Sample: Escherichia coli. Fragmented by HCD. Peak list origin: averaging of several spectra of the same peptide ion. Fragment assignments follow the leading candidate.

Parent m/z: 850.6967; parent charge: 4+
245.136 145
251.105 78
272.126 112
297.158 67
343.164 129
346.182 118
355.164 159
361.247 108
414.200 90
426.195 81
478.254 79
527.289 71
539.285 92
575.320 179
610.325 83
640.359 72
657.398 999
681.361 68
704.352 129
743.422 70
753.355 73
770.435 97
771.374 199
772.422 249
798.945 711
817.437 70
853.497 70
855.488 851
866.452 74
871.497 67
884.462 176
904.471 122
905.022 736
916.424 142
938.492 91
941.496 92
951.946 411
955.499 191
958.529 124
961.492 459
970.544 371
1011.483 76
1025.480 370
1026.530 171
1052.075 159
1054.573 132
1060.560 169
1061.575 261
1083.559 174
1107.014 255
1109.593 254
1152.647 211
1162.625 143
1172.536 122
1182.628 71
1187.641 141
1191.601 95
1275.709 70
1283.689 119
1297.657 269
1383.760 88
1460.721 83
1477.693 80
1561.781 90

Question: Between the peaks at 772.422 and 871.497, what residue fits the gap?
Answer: Between the peaks lies a gap of 99.075, matching valine (V), for which the residue mass is 99.068.

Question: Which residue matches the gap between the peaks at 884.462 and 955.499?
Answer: Measured gap 71.037 versus residue mass 71.037: a match to alanine (A).

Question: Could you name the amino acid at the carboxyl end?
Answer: Lysine, i.e. K.

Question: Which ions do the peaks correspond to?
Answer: y6 = 657.398; y16^2 = 855.488; y17^2 = 905.022; y15^2 = 798.945; y18^2 = 970.544; b13 = 1297.657; y20^2 = 1109.593; y7 = 772.422; b7 = 771.374; b9 = 955.499; b8 = 884.462; b11 = 1083.559; b10 = 1026.530; PEQ internal = 355.164; y19^2 = 1052.075; b2 = 245.136; y11 = 1187.641; AGVD internal = 343.164; y9 = 958.529; b3 = 346.182; GVD internal = 272.126; y3 = 361.247; y14^2 = 770.435; PEQAL internal = 539.285; y9-17 = 941.496; y13 = 1383.760; b14 = 1460.721; PEQALA internal = 610.325; PEQA internal = 426.195; b8-18 = 866.452; b12 = 1182.628; y8 = 871.497; PAQ internal = 297.158

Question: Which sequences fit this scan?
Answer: IMTPEQALAAGVDYMVIGRPVTQSVDPAQTLK
Conf.: 99%
Other contenders: none